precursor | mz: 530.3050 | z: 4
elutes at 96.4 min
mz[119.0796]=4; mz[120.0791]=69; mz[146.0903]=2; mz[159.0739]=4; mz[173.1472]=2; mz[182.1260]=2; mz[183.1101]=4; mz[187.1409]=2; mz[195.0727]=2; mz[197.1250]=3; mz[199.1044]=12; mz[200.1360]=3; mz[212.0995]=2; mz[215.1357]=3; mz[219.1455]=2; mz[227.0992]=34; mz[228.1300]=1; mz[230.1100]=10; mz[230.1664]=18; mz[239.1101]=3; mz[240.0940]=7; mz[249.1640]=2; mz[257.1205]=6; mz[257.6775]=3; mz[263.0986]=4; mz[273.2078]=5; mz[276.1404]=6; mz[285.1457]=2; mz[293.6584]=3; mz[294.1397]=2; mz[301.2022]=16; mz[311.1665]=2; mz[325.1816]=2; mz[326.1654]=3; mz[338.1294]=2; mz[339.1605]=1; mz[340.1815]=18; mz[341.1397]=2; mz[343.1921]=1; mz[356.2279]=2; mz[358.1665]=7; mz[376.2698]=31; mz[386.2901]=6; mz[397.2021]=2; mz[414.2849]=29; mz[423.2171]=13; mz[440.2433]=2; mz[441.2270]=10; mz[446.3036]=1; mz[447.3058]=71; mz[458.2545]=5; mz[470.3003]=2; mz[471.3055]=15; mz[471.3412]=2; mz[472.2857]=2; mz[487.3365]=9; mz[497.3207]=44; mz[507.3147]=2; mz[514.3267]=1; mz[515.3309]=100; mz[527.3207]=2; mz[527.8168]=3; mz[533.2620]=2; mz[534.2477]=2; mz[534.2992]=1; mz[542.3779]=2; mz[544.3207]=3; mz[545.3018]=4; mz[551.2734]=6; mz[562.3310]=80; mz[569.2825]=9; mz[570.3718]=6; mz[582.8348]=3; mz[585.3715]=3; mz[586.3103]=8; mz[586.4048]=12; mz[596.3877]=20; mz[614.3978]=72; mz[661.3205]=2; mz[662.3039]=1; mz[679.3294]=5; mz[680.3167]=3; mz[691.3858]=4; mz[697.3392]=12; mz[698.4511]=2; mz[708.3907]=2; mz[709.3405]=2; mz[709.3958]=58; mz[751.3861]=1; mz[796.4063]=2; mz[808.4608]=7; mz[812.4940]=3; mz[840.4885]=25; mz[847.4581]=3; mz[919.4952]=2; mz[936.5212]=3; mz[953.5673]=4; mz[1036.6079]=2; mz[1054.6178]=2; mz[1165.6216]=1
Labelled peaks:
515.3309	b3
562.3310	y3
614.3978	b4
447.3058	y2
120.0791	imm(F)
709.3958	y4
497.3207	b3-H2O
227.0992	int PE
376.2698	y1
414.2849	b2
840.4885	b6
596.3877	b4-H2O
340.1815	int PEL
230.1664	tag ion
301.2022	b1
586.4048	a4
697.3392	int PELTQQ
199.1044	int PE-CO
230.1100	int TQ
441.2270	int PELT
569.2825	int PELTQ
487.3365	a3
358.1665	int TQQ
808.4608	y5
386.2901	a2
257.1205	int QQ
273.2078	a1
263.0986	int FD
545.3018	y3-NH3
953.5673	b7
691.3858	y4-H2O
215.1357	int LT
812.4940	a6
936.5212	y6
326.1654	int VPE
197.1250	int VP
200.1360	int QV-CO
544.3207	y3-H2O
212.0995	int TQ-H2O
1054.6178	b8
1036.6079	b8-H2O
325.1816	int LTQ-H2O
187.1409	int LT-CO
919.4952	y6-NH3
343.1921	int LTQ
1165.6216	y8
228.1300	int QV
First choice: (+229.16)-ALTVPELTQQVFDAK(+229.16) (almost certain)
Molecular formula: C91[13C]8H162N20[15N]2O28 | Monoisotopic mass: 2117.2138 Da | Error: -10.8 ppm | Explained intensity: 84% | Backbone bonds with an ion: 13 of 14 | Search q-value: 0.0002 | Protein's organism: Mus musculus

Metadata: In terms of species, the sample is from Mus musculus. Experimental condition: run type: fraction series; material: striatum; mixed conditions: vehicle + L-dopa and sitagliptin + L-dopa; fraction: fraction 09. Proteins were digested with trypsin. Acquisition: HCD on Orbitrap Exploris 240.